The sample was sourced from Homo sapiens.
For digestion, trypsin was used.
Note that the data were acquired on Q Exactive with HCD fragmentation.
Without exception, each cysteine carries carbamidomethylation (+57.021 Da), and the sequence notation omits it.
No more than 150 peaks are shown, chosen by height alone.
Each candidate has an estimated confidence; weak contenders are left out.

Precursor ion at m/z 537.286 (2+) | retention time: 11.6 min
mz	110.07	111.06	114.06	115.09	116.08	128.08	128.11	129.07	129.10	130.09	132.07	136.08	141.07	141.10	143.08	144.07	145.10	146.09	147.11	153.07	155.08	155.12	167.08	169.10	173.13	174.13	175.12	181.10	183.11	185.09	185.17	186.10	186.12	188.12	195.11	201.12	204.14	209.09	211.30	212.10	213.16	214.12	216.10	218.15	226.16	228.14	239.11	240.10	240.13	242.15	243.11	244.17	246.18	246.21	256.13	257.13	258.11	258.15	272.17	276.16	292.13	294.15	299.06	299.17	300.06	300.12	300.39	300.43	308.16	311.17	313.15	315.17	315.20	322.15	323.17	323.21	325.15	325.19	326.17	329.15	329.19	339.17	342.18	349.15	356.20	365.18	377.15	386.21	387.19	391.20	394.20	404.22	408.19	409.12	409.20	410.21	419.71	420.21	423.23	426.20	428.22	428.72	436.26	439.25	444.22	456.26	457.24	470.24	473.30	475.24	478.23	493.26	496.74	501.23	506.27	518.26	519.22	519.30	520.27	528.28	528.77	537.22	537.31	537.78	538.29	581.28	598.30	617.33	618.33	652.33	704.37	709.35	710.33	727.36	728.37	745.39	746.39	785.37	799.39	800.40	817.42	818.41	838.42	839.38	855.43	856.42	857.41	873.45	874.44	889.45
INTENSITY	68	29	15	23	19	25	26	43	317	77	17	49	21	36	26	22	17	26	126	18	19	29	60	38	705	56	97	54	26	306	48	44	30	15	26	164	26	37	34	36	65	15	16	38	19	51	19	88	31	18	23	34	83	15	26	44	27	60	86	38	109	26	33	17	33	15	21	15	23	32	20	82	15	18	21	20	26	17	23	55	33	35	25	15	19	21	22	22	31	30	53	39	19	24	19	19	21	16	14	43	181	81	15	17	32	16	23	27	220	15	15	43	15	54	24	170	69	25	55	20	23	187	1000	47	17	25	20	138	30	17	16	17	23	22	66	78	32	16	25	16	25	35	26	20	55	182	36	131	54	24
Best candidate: TVQQVNQEK
Confidence: 99%
Next best: none
Monoisotopic mass: 1072.5513 Da
Share of listed intensity explained: 39%
Bonds covered: 7 of 8
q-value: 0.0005
From protein: DNA repair protein RAD50 (RAD50, Q92878)
Position in protein: 824-832
Organism: Homo sapiens
Peak identities:
y1-H2O: 129.10
y1-NH3: 130.09
y1: 147.11
a2: 173.13
a2 13C: 174.13
b2-H2O: 183.11
internal VN-CO: 186.12
b2: 201.12
internal VN: 214.12
internal VQ: 228.14
internal QE-H2O: 240.10
internal NQ: 243.11
internal QQ: 257.13
internal QE: 258.11
y2-H2O: 258.15
y2: 276.16
b3-H2O: 311.17
b3: 329.19
internal QVN: 342.18
internal VQQ: 356.20
y3-H2O: 386.21
y3-NH3: 387.19
y3: 404.22
y7-H2O++: 428.22
y7-H2O++ 13C: 428.72
b4: 457.24
internal QQVN: 470.24
y4-NH3: 501.23
y4: 518.26
precursor-H2O++: 528.28
precursor-NH3++: 528.77
y5: 617.33
y5 13C: 618.33
y6: 745.39
y6 13C: 746.39
y7-H2O: 855.43
y7-NH3: 856.42
y7: 873.45